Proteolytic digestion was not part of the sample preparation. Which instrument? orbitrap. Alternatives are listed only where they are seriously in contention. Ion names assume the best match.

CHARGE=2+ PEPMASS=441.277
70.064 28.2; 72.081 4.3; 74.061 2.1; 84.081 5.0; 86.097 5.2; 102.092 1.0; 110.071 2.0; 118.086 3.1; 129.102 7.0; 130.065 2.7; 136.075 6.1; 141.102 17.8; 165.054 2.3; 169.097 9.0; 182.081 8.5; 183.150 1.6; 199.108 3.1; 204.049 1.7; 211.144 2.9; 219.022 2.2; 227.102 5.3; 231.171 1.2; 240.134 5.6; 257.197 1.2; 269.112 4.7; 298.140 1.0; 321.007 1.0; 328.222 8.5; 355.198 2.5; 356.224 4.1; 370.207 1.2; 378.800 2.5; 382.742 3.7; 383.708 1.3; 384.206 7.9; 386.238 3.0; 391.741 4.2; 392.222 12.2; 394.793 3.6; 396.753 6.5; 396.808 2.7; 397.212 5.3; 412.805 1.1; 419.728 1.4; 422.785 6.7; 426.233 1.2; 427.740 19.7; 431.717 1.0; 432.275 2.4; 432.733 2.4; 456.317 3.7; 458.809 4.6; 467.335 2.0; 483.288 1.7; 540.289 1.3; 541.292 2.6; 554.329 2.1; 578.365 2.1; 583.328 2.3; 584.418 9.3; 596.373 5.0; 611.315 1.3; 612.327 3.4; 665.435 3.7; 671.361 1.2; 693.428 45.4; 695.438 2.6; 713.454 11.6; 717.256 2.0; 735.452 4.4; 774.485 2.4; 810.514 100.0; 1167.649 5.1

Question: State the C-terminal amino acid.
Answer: V = valine.

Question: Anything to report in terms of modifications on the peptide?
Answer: Negative.

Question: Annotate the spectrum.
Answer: 70.064 -> Imm-P; 72.081 -> Imm-V; 84.081 -> Imm-K-NH3; 86.097 -> Imm-L/I; 118.086 -> y1; 141.102 -> a2; 169.097 -> b2; 183.150 -> internal PL-CO; 199.108 -> internal PE-CO; 211.144 -> internal PL; 227.102 -> internal PE; 231.171 -> y2; 257.197 -> internal KK; 298.140 -> b3; 328.222 -> y3; 355.198 -> internal PEK; 382.742 -> b7²⁺; 386.238 -> internal EKK; 396.753 -> y7-H2O²⁺; 426.233 -> b4; 432.275 -> parent-H2O²⁺; 456.317 -> y4; 467.335 -> internal KKPL; 554.329 -> b5; 584.418 -> y5; 693.428 -> internal PEKKPL; 695.438 -> y6-H2O; 713.454 -> y6; 810.514 -> y7

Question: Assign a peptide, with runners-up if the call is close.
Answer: APEKKPLV (99%)